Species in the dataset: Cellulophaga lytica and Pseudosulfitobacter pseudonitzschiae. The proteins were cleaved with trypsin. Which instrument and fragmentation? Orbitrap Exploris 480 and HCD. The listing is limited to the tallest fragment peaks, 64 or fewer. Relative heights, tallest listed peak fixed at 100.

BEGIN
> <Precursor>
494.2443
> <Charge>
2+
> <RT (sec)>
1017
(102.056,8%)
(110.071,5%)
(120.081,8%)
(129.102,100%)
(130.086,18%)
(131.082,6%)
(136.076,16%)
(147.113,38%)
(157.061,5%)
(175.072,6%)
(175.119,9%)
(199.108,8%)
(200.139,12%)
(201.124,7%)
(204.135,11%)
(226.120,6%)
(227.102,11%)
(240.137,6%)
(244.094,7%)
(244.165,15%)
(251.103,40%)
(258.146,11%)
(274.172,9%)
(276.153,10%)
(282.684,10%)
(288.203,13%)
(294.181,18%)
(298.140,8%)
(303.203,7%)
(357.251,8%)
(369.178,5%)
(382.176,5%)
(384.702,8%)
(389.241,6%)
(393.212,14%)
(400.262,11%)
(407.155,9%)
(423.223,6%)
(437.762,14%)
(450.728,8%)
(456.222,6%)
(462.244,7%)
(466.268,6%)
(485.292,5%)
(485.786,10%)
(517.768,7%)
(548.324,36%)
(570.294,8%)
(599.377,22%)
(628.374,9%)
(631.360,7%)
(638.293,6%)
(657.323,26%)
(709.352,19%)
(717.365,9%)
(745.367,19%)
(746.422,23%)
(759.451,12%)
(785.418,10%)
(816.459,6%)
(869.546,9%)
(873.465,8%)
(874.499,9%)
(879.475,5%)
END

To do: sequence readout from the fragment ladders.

Charge 2+ and m/z 494.2443 put the neutral mass of the precursor at 986.474 Da.

The y-ion series, read from the C-terminus, with a start of 19.018 (water plus a proton):
y1 147.113: +128.095 = K
y2 276.153: +129.040 = E
y3 423.223: +147.070 = F
y4 570.294: +147.071 = F
y5 657.323: +87.029 = S
y6 785.418: +128.095 = K
From the final y ion to the full peptide (MH+): 202.06 = a gap consistent with A + M, or C + V, or D + S

These steps get as far as (202.06 Da)KSFFEK, leaving the gaps open.

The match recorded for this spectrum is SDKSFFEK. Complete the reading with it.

SD weighs 202.059, for the gap of 202.06.
Calculated mass 986.471 Da; observed 986.474 Da.

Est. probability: 99%
Ion assignments: 102.06: immonium E, 120.08: immonium F, 129.10: y1-H2O, 130.09: y1-NH3, 147.11: y1, 175.07: a2, 258.15: y2-H2O, 276.15: y2, 382.18: internal SFF, 384.70: y6-NH3^2, 393.21: y6^2, 423.22: y3, 450.73: y7^2, 570.29: y4, 657.32: y5, 785.42: y6